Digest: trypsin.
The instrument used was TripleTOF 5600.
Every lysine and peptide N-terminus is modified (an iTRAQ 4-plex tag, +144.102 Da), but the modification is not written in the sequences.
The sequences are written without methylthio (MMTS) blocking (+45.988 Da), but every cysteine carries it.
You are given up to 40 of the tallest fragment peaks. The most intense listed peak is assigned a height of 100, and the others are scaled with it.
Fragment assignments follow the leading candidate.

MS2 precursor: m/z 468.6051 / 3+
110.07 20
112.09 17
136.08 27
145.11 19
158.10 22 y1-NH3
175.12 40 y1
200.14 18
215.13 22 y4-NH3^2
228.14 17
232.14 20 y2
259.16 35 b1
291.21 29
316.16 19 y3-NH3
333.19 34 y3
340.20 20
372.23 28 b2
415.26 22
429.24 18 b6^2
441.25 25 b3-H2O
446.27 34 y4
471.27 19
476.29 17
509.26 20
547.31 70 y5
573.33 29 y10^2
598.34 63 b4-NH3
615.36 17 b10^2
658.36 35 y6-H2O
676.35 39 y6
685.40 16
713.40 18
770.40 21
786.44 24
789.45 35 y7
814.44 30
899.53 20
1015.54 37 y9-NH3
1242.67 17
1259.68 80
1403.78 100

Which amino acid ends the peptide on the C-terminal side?
That is arginine (R).

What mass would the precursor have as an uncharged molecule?
With 1.00728 as the proton mass, (m/z − 1.00728) × 3 = 1402.793 Da.

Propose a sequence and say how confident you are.
NLSRLETLTGR
Match probability: 0.99
Not ruled out: none

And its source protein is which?
phosphoglucomutase (alpha-D-glucose-1,6-bisphosphate-dependent) (DN052_14245, Q5U754), residues 526 to 536.

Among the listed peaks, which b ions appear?
b1, b2, b6 and b10.

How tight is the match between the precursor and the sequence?
Expected m/z 468.6077; deviation -5.6 ppm.

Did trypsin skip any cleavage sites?
Cleavage did not occur after R4; the total is 1.